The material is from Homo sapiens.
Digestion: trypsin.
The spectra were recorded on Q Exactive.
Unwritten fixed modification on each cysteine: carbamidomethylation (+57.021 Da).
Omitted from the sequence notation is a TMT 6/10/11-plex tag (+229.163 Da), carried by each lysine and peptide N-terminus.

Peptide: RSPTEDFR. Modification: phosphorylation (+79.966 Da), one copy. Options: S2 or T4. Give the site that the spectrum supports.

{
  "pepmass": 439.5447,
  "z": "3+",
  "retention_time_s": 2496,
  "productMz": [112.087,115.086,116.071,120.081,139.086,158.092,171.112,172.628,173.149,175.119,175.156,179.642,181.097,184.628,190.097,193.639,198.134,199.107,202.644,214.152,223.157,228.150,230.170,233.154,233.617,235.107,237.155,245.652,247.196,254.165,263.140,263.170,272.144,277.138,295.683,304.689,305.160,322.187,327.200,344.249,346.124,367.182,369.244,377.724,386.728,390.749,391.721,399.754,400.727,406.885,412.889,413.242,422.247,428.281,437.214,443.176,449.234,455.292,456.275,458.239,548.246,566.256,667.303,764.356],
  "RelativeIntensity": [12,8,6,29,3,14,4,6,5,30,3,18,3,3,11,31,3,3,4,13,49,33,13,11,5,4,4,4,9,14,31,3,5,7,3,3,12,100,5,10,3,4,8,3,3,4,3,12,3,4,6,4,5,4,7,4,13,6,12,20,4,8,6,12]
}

A fit to b2++ at 277.138, y5 at 667.303 and y6 at 764.356 is obtained with S2 and not with T4. Answer: S2 (RS(ph)PTEDFR).

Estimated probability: 99%
Ion assignments:
m/z 175.12: y1
m/z 322.19: y2
m/z 437.21: y3
m/z 566.26: y4
m/z 667.30: y5
m/z 764.36: y6
m/z 193.64: b1++
m/z 277.14: b2++
m/z 158.09: y1-NH3
m/z 305.16: y2-NH3
m/z 548.25: y4-H2O
m/z 455.29: b2-H3PO4
m/z 228.15: b2-H3PO4++
m/z 327.20: b4-H3PO4++
m/z 367.18: b4-H2O++
m/z 391.72: b5-H3PO4++
m/z 449.23: b6-H3PO4++
m/z 406.89: precursor-H3PO4+++
m/z 171.11: int(PT-CO)
m/z 181.10: int(PT-H2O)
m/z 199.11: int(PT)
m/z 346.12: int(TED)
m/z 443.18: int(PTED)
m/z 112.09: Imm-R-NH3
m/z 120.08: Imm-F
m/z 230.17: cleaved tag